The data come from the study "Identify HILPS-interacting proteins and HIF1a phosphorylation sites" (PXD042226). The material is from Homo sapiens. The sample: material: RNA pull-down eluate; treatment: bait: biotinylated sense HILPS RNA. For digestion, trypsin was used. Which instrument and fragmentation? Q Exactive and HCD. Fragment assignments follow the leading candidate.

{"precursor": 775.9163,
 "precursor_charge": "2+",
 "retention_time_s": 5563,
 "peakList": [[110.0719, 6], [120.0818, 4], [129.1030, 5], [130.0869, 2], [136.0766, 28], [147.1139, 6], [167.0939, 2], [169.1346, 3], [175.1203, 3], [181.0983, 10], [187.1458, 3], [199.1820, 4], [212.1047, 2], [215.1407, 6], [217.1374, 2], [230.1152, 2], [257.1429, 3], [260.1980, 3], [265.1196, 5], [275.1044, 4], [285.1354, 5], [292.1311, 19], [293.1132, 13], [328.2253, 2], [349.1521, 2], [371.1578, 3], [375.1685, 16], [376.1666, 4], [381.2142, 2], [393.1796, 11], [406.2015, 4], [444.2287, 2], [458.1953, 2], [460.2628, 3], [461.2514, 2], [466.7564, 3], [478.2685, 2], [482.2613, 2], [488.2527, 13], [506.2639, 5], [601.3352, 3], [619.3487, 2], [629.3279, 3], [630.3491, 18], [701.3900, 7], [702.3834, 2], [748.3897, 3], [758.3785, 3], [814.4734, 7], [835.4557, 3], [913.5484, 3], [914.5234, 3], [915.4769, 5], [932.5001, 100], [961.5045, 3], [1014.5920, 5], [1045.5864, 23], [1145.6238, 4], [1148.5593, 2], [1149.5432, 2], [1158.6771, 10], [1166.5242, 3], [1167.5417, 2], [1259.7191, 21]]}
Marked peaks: [(932.50, "b7"), (136.08, "Imm-Y"), (1045.59, "b8"), (488.25, "y4-H2O"), (147.11, "y1"), (506.26, "y4"), (129.10, "y1-H2O"), (199.18, "a2"), (260.20, "y2"), (748.39, "y6"), (130.09, "y1-NH3"), (619.35, "y5")]
Proposed peptide: LLREYQELMN(deam)IK - outside chance